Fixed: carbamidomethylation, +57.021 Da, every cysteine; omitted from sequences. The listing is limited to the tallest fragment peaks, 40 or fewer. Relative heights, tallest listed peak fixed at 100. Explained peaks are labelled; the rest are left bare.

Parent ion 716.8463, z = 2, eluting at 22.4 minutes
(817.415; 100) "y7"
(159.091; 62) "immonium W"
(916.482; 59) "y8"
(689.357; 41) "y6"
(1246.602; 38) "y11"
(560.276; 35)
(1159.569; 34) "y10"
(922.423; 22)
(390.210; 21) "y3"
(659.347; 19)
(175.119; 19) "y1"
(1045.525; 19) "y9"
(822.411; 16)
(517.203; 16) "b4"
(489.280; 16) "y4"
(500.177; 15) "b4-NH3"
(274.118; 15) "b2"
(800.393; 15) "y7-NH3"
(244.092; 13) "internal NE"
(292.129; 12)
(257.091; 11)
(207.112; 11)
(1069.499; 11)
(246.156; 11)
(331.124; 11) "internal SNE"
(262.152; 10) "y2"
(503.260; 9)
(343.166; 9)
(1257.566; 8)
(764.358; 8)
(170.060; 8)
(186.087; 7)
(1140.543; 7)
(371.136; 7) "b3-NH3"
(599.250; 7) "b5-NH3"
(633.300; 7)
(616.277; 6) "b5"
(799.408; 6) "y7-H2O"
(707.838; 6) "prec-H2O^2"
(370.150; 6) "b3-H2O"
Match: WSNEVQEAVQSR, probability 99%
PTMs: none
Elemental formula: C60H93N19O22
Monoisotopic mass: 1431.6743 Da
Bonds covered: 10 of 11

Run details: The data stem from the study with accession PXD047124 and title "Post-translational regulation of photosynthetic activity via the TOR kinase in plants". Biological source: Nicotiana benthamiana. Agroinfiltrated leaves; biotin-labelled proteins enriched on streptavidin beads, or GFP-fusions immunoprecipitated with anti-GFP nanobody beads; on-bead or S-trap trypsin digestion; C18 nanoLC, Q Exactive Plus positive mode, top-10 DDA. Conditions of this sample: material: leaf; treatment: biotin labelling; time: 30 min; extract: streptavidin enrichment of biotinylated proteins. Peptides were generated by digestion with trypsin. Note that fragmentation was by HCD.